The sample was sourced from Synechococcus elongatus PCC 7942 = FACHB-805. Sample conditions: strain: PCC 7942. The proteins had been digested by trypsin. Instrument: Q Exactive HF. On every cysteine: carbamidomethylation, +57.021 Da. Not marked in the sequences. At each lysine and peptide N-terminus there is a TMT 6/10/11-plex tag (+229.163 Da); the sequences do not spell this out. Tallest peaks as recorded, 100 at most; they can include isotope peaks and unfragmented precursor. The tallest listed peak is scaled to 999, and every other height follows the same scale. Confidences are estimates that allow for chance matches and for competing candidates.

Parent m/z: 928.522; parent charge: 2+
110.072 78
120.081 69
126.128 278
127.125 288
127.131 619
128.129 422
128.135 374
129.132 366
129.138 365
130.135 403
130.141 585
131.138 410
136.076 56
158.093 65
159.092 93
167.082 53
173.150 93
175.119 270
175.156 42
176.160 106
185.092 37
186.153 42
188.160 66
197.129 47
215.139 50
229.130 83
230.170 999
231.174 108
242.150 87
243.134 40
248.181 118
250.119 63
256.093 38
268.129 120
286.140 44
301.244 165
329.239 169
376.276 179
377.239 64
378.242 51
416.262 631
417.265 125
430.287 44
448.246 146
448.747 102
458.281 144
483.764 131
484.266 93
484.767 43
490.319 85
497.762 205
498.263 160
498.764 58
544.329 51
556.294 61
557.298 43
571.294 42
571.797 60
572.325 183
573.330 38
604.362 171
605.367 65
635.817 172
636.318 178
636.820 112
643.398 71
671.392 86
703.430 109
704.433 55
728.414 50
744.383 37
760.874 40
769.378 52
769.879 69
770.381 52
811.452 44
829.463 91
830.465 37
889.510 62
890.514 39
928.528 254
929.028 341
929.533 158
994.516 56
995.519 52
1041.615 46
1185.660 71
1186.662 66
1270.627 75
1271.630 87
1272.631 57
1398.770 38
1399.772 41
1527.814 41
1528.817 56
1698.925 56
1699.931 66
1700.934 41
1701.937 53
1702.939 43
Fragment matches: 126.13 reporter, 127.13 reporter, 127.13 reporter, 128.13 reporter, 128.14 reporter, 129.13 reporter, 129.14 reporter, 130.14 reporter, 130.14 reporter, 131.14 reporter, 158.09 y1-NH3, 175.12 y1, 229.13 y2-NH3, 230.17 cleaved tag, 231.17 cleaved tag iso1, 242.15 GIA internal, 286.14 DGI internal, 301.24 a1, 329.24 b1, 416.26 y4, 417.27 y4 iso1, 430.29 a2, 458.28 b2, 544.33 a3, 572.33 b3, 573.33 b3 iso1, 643.40 a4, 671.39 b4, 728.41 b5, 811.45 b6-H2O, 829.46 b6, 830.47 b6 iso1, 928.53 prec++, 929.03 prec++ iso1, 929.53 prec++ iso2, 1041.62 b8, 1185.66 y12, 1186.66 y12 iso1, 1398.77 y14, 1399.77 y14 iso1, 1527.81 y15, 1528.82 y15 iso1
Possible sequences:
- VENVGTVLQVGDGIAR	99%
Modifications: only the fixed ones
Monoisotopic mass: 1855.0366 Da
Share of listed intensity explained: 66%
Measured neutral mass: 1855.029 Da